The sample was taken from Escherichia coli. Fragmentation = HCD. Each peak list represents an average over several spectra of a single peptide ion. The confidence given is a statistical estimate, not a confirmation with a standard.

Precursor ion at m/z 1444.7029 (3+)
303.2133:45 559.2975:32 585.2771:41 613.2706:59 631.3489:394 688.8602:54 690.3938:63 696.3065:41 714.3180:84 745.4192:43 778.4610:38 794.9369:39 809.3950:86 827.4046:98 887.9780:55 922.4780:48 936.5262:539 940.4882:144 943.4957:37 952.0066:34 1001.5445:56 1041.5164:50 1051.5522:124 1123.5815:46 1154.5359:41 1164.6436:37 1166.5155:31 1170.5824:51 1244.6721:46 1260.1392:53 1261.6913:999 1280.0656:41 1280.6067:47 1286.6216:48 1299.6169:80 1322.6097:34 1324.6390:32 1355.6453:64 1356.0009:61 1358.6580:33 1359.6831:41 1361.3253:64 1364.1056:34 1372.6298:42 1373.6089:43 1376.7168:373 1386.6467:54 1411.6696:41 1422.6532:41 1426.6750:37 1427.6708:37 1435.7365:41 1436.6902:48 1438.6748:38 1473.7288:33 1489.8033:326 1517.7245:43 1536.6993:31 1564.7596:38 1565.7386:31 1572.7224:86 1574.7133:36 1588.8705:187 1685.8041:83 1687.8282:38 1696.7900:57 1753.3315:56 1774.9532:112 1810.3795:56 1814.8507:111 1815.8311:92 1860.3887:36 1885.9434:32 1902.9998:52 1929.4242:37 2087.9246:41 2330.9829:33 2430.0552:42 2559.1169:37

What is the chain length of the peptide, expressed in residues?
Length: 38 residues.

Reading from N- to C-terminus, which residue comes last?
Arginine (R)

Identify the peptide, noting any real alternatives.
SYPQHTIITEESGELEGTDQDVQWVIDPLDGTTNFIKR
Assignment confidence: very strong, 99%
Close rivals: none found

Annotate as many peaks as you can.
303.2133 is y2+, 585.2771 is a5+, 613.2706 is b5+, 631.3489 is y11++, 688.8602 is y12++, 690.3938 is PQHTII internal, 696.3065 is b6-H2O+, 714.3180 is b6+, 745.4192 is y13++, 778.4610 is y6+, 794.9369 is y14++, 809.3950 is b7-H2O+, 827.4046 is b7+, 887.9780 is y15++, 922.4780 is b8-H2O+, 936.5262 is y8+, 940.4882 is b8+, 943.4957 is y16-NH3++, 952.0066 is y16++, 1001.5445 is y17++, 1041.5164 is b9+, 1051.5522 is y9+, 1164.6436 is y10+, 1170.5824 is b10+, 1244.6721 is y11-NH3+, 1261.6913 is y11+, 1299.6169 is b11+, 1358.6580 is a12+, 1359.6831 is y12-NH3+, 1361.3253 is y36+++, 1364.1056 is b24-NH3++, 1372.6298 is b24++, 1376.7168 is y12+, 1386.6467 is b12+, 1426.6750 is b13-NH3+, 1427.6708 is b13-NH3+ isotope, 1436.6902 is y25-NH3++, 1438.6748 is prec-H2O+++, 1473.7288 is y26++, 1489.8033 is y13+, 1572.7224 is b14+, 1588.8705 is y14+, 1685.8041 is b15+, 1687.8282 is y30-H2O++, 1696.7900 is y30++, 1753.3315 is y31++, 1774.9532 is y15+, 1814.8507 is b16+, 1815.8311 is b16+ isotope, 1860.3887 is y33++, 1902.9998 is y16+, 2087.9246 is b19+, 2330.9829 is b21+, 2430.0552 is b22+